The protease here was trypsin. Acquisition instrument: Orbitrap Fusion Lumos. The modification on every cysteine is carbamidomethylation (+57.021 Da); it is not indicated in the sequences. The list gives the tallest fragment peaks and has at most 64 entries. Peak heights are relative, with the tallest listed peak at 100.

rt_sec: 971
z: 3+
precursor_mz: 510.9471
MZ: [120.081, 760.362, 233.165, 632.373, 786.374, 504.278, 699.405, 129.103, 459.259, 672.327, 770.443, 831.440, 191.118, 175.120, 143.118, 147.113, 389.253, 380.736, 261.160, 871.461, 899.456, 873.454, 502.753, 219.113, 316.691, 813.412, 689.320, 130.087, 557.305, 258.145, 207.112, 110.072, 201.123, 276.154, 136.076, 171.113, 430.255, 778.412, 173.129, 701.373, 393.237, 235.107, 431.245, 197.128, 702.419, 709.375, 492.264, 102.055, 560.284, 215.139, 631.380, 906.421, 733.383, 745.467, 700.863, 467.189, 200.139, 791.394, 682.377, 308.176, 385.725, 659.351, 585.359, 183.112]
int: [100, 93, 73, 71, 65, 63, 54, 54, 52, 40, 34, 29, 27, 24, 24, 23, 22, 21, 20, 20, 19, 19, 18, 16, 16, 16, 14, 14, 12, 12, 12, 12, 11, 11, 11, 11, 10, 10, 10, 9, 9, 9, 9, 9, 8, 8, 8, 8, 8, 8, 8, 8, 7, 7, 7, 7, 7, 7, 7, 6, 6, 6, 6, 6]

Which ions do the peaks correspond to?
y1+ 175.120
y3+ 389.253
y4+ 504.278
y5+ 632.373
y5++ 316.691
y6+ 745.467
y7++ 430.255
y11++ 659.351
b5+ 557.305
b6+ 672.327
b7+ 786.374
b8+ 899.456
y5-NH3++ 308.176
a8+ 871.461
imm. E 102.055

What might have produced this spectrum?
- GRLTEDNIKDTLR: very strong, 99%